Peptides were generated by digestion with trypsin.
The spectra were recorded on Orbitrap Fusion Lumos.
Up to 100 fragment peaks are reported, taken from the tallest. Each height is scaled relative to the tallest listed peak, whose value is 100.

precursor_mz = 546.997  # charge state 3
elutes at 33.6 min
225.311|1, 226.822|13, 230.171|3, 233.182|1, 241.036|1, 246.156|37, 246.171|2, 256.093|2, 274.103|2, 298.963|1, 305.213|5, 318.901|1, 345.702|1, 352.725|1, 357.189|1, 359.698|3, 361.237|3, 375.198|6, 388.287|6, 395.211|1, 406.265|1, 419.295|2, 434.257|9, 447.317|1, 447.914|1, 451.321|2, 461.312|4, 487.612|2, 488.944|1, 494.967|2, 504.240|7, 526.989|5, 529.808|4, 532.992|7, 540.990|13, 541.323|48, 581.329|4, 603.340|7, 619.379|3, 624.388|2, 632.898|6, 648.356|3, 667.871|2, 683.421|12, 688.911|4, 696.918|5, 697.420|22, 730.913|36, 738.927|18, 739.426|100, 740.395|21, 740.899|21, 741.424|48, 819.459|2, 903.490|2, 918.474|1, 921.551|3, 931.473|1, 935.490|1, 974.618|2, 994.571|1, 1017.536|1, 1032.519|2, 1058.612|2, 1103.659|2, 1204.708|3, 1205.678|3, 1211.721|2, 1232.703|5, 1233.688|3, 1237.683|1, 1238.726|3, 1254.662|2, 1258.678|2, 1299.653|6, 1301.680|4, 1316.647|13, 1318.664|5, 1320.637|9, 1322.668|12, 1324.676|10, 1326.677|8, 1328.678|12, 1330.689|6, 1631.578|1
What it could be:
1) [TMTpro]-RK[TMTpro]LEEEAR - 0.95
PTMs: a TMTpro tag on the N-terminus and a TMTpro tag on K2; Monoisotopic mass: 1637.9710 Da; Explained intensity: 25%; Neutral mass: 1637.969 Da; Order taken from the database: L3-E4, A7-R8
Identified fragments: 541.323 [parent-NH3+++]; 246.156 [y2]; 697.420 [b6++]; 540.990 [parent-H2O+++]; 504.240 [y4]; 632.898 [b5++]; 375.198 [y3]; 305.213 [whole tag]; 688.911 [b6-NH3++]; 581.329 [y7-NH3++]; 461.312 [b1]; 624.388 [b5-NH3++]; 357.189 [y3-H2O]; 447.317 [b2++]